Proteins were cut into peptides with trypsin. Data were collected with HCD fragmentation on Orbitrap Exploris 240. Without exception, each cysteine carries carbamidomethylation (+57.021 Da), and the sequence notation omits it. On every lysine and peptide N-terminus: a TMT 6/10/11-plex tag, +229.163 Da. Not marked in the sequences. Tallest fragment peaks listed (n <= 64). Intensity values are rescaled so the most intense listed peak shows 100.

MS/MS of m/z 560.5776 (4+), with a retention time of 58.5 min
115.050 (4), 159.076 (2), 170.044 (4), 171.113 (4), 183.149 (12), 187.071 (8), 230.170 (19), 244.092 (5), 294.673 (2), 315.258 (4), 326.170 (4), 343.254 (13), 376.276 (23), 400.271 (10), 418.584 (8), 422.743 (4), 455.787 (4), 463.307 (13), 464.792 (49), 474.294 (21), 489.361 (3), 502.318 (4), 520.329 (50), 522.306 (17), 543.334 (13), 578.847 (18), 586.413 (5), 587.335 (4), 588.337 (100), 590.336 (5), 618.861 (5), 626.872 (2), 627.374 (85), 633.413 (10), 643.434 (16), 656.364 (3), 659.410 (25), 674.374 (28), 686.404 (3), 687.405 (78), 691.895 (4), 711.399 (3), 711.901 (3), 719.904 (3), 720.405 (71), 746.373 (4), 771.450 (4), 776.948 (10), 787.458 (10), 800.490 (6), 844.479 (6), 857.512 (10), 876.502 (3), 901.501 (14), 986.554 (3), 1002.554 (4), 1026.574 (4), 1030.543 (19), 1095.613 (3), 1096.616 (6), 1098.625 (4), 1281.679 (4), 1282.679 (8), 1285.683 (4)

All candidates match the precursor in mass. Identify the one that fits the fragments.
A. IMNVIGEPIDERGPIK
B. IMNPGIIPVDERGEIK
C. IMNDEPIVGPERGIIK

A, peptide IMNVIGEPIDERGPIK. b and y ions matched to peaks: 20 for A, 5 for B and 5 for C.

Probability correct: 0.99
Peak labels: 376.276 = y1; 489.361 = y2; 586.413 = y3; 643.434 = y4; 400.271 = y5^2; 464.792 = y6^2; 522.306 = y7^2; 578.847 = y8^2; 627.374 = y9^2; 418.584 = y9^3; 691.895 = y10^2; 720.405 = y11^2; 776.948 = y12^2; 343.254 = b1; 474.294 = b2; 588.337 = b3; 687.405 = b4; 800.490 = b5; 857.512 = b6; 986.554 = b7; 455.787 = y6-H2O^2; 1026.574 = y7-NH3; 618.861 = y9-NH3^2; 711.399 = y11-H2O^2; 315.258 = a1; 659.410 = a4; 159.076 = int GE-CO; 171.113 = int IG; 187.071 = int GE; 326.170 = int PID; 230.170 = intact tag; 711.901 = y11-H2O^2 M+1